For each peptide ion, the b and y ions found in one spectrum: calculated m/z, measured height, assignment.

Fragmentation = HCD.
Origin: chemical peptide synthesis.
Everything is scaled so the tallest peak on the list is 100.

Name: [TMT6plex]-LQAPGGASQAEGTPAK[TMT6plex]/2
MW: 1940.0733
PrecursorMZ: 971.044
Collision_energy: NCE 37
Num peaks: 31
343.2543 44 b1+
376.2757 37 y1+
447.3128 4 y2+
471.3128 100 b2+
542.3500 64 b3+
544.3656 96 y3+
639.4027 3 b4+
645.4133 10 y4+
696.4242 5 b5+
700.3726 7 y13++
702.4348 28 y5+
735.8911 1 y14++
753.4457 9 b6+
824.4828 11 b7+
831.4774 16 y6+
902.5145 15 y7+
911.5148 7 b8+
1030.5730 4 y8+
1039.5734 10 b9+
1110.6105 7 b10+
1117.6051 9 y9+
1188.6422 3 y10+
1239.6531 9 b11+
1245.6637 5 y11+
1296.6746 6 b12+
1302.6851 5 y12+
1397.7222 11 b13+
1399.7379 33 y13+
1470.7750 7 y14+
1565.8121 2 b15+
1598.8336 3 y15+

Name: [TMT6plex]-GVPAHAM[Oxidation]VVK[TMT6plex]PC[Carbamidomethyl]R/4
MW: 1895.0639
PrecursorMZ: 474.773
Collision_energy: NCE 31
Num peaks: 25
175.1190 8 y1+
287.1917 2 b1+
346.2081 51 b5++
381.7266 21 b6++
386.2601 30 b2+
395.2338 5 y4++
432.2024 7 y3+
444.7680 12 y5++
448.2477 18 y9+++
455.2443 7 b7++
483.3128 4 b3+
488.9636 11 b10+++
494.3022 20 y6++
504.2776 8 y11+++
504.7785 4 b8++
554.3500 100 b4+
567.8199 21 y7++
574.6580 4 b12+++
603.3384 45 y8++
671.8679 6 y9++
691.4089 4 b5+
707.3865 2 y10++
755.9128 4 y11++
888.5287 1 y5+
987.5971 2 y6+

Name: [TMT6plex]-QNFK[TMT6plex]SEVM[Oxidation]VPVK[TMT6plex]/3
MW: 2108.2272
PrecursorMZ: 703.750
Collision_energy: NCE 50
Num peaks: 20
120.0811 7 imm(F)
358.2288 58 b1+
376.2757 100 y1+
472.2717 52 b2+
475.3441 24 y2+
488.8026 13 b4++
523.8095 2 y7++
532.3187 15 b5++
572.3969 89 y3+
596.8400 56 b6++
619.3401 31 b3+
646.3741 10 b7++
671.4653 8 y4+
819.4886 13 y10++
876.5101 1 y11++
976.5980 6 b4+
1046.6117 1 y7+
1063.6300 4 b5+
1192.6726 9 b6+
1291.7411 3 b7+

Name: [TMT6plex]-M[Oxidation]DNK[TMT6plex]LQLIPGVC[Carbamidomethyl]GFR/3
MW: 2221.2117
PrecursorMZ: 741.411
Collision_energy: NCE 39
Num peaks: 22
175.1190 32 y1+
322.1874 2 y2+
377.2056 2 b1+
379.2088 7 y3+
396.6947 8 y7++
482.2703 4 b4++
492.2325 3 b2+
538.8124 5 b5++
539.2395 5 y4+
602.8417 21 b6++
638.3079 3 y5+
659.3837 16 b7++
695.3293 10 y6+
715.9257 6 b8++
792.3821 100 y7+
808.9790 4 y12++
866.0005 13 y13++
905.4662 16 y8+
923.5140 7 y14++
1018.5502 13 y9+
1146.6088 8 y10+
1259.6929 5 y11+

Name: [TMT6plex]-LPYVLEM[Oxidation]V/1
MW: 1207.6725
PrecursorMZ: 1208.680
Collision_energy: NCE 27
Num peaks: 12
265.1216 6 y2+
343.2543 88 b1+
394.1642 6 y3+
440.3070 6 b2+
507.2483 8 y4+
603.3704 42 b3+
606.3167 7 y5+
702.4388 98 b4+
815.5228 80 b5+
866.4328 100 y7+
944.5654 99 b6+
1091.6008 30 b7+

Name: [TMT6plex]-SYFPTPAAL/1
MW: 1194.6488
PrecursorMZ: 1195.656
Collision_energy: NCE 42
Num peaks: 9
132.1019 2 y1+
203.1390 4 y2+
274.1761 2 y3+
317.2022 100 b1+
371.2289 7 y4+
480.2656 71 b2+
627.3340 28 b3+
724.3867 2 b4+
825.4344 2 b5+

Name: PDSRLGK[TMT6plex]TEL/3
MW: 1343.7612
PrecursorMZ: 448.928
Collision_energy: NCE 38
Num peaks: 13
132.1019 10 y1+
213.0870 6 b2+
228.6137 3 b4++
456.2201 2 b4+
492.2954 7 b7++
523.3320 4 y7++
542.8193 5 b8++
566.8480 79 y8++
607.3406 6 b9++
624.3615 100 y9++
719.4501 1 y4+
776.4716 8 y5+
889.5556 6 y6+

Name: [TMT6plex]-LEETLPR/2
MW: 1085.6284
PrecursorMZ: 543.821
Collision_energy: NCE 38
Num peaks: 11
175.1190 54 y1+
272.1717 46 y2+
343.2543 35 b1+
385.2558 12 y3+
472.2969 41 b2+
486.3035 61 y4+
601.3395 61 b3+
615.3461 32 y5+
702.3871 100 b4+
744.3887 32 y6+
815.4712 57 b5+

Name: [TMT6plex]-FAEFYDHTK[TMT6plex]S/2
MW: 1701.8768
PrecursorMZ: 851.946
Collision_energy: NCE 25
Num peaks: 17
377.2386 22 b1+
448.2757 16 b2+
463.3078 16 y2+
564.3555 24 y3+
577.3184 36 b3+
701.4144 100 y4+
724.3867 18 b4+
799.4244 87 b9++
816.4413 17 y5+
887.4501 12 b5+
979.5046 15 y6+
1002.4770 93 b6+
1126.5730 21 y7+
1139.5359 14 b7+
1240.5836 5 b8+
1255.6156 10 y8+
1326.6527 18 y9+

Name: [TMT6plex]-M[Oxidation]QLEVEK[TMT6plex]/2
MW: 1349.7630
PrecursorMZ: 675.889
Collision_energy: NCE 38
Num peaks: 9
376.2757 100 y1+
377.2056 27 b1+
505.3183 58 y2+
604.3867 67 y3+
618.3483 8 b3+
733.4293 44 y4+
747.3909 11 b4+
846.5134 30 y5+
974.5720 24 y6+

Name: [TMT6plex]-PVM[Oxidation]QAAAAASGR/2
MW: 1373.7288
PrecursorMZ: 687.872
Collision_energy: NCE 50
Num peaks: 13
175.1190 100 y1+
232.1404 23 y2+
319.1725 9 y3+
327.2230 12 b1+
390.2096 13 y4+
426.2914 54 b2+
461.2467 16 y5+
532.2838 17 y6+
573.3268 11 b3+
603.3209 18 y7+
674.3580 19 y8+
701.3854 12 b4+
802.4166 16 y9+